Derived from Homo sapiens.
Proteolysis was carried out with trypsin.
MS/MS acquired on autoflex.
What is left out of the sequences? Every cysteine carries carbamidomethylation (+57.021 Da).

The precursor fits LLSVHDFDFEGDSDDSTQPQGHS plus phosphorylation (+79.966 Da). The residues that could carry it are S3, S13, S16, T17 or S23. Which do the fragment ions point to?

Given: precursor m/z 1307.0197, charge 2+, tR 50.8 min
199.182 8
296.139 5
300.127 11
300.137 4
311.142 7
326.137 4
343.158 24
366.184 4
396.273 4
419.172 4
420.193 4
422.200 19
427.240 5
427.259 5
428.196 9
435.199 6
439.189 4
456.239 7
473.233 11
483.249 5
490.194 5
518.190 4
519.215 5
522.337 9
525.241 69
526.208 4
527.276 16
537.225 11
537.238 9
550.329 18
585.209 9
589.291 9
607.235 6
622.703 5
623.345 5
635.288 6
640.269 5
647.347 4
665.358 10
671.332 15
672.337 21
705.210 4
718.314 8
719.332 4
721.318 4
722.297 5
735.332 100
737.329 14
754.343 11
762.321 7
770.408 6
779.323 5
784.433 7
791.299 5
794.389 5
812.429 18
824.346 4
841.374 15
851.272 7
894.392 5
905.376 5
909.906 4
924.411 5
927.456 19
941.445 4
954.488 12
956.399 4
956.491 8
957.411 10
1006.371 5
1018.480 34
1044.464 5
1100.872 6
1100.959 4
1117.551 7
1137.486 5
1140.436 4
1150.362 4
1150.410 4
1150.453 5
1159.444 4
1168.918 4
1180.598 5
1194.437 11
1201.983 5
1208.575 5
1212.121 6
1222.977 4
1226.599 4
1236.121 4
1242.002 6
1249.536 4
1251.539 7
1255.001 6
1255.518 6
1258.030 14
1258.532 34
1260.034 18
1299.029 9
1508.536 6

On the basis of y8+ at 841.374 and y9+ at 956.399, the site that fits is S13, not S16. With the modification on S13 there is a fit to y7+ at 754.343, y8+ at 841.374 and y9+ at 956.399; with it on T17 there is not. Fits S13, not S3: b5+ at 550.329, b7+ at 812.429 and b8+ at 927.456. Modification site S13, peptide LLSVHDFDFEGDS(ph)DDSTQPQGHS.

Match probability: 0.99
Fragment assignments: a2+ 199.18, y3+ 300.13, PQGH internal 420.19, y4+ 428.20, SVHD internal 439.19, a5+ 522.34, y5+ 525.24, b5+ 550.33, y6-H2O+ 635.29, b6-H2O+ 647.35, b6+ 665.36, y7-NH3+ 737.33, y7+ 754.34, a7+ 784.43, b7+ 812.43, y8-NH3+ 824.35, y8+ 841.37, b8+ 927.46, y9+ 956.40, b19-H3PO4++ 1044.46, y19++ 1100.87, y11-H3PO4+ 1140.44, y20++ 1150.41, precursor-H3PO4++ 1258.03, precursor-H3PO4++ isotope 1258.53